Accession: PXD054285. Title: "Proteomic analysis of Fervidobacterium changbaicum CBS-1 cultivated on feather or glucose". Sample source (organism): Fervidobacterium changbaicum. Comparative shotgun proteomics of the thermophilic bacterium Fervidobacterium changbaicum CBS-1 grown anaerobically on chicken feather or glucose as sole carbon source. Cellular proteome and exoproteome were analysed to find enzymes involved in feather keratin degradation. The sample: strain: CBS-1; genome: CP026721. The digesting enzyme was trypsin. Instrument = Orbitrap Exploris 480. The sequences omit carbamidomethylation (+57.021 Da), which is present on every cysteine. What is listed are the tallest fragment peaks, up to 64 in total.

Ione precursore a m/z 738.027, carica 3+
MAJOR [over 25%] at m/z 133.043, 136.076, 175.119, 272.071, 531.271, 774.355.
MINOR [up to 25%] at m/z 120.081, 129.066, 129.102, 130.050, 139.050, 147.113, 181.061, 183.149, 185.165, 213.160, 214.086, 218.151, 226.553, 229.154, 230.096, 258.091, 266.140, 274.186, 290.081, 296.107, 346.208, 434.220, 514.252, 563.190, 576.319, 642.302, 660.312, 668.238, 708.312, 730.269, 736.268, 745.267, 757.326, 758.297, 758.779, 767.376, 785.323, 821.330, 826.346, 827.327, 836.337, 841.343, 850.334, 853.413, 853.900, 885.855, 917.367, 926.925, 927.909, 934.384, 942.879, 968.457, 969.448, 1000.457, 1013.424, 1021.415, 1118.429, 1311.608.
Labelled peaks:
ion	m/z
Imm-F	120.081
y1-H2O	129.102
y1	147.113
a2	185.165
b2	213.160
y2	218.151
y4	346.208
y6	576.319
y15 2+	767.376
y17 2+	853.413
y18 2+	926.925
y19-CH4SO 2+	968.457
y19 2+	1000.457
Proposed peptides: {"LVFM(ox)GDGRNNMANSLMVGAAK": "strong"}
Modifications: oxidation on M4 | Intensity explained: 15% | Cleavages seen: 8 of 20 | Species: Fervidobacterium changbaicum | Precursor neutral mass: 2211.059 Da